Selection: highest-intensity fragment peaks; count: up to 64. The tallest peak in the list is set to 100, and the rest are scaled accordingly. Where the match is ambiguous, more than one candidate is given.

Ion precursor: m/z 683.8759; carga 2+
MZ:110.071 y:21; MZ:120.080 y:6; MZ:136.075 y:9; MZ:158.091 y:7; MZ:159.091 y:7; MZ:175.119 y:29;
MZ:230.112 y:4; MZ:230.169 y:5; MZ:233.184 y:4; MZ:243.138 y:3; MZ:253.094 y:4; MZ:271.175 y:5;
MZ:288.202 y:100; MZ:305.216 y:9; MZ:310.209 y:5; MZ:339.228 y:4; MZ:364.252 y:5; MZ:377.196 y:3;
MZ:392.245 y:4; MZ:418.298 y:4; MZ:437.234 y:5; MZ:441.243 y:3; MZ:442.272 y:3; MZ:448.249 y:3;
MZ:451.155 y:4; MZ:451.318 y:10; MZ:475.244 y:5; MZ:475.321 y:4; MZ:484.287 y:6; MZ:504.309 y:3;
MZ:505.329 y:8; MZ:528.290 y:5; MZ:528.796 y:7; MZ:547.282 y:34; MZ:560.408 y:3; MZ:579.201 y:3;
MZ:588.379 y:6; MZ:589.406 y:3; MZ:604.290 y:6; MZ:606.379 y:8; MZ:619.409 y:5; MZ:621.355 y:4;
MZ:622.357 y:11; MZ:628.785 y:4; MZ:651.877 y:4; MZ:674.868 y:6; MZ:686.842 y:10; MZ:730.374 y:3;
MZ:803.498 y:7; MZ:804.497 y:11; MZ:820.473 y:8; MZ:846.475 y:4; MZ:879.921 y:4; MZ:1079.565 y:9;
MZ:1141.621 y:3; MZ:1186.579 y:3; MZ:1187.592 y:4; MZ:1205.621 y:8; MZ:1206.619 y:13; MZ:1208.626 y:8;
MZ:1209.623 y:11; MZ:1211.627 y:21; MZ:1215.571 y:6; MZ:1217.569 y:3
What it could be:
- [TMTpro]-SLTVDSGDIR - firm
Chemical formula: C51[13C]7H100N14[15N]2O21; Bonds covered: 6 of 9; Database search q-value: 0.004; From protein: Ankyrin repeat and BTB/POZ domain-containing protein 2 (ABTB2, Q8N961); Location: 439-448; Protein's organism: Homo sapiens; Stretches of unproven order: V4-D5, S6-D8
Matched peaks: 175.119 -> y1, 288.202 -> y2, 547.282 -> y5, 392.245 -> b1, 505.329 -> b2, 606.379 -> b3, 820.473 -> b5, 158.091 -> y1-NH3, 271.175 -> y2-NH3, 364.252 -> a1, 674.868 -> precursor-H2O++, 305.216 -> tag ion

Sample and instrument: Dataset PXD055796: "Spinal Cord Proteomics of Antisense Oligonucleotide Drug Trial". The sample analysed here came from Homo sapiens. Conditions of this sample: run type: fraction series; material: spinal cord tissue; extract: high-pH reversed-phase peptide fraction; fraction: 57. The peptides result from digestion with trypsin. Setup: Orbitrap Astral, HCD.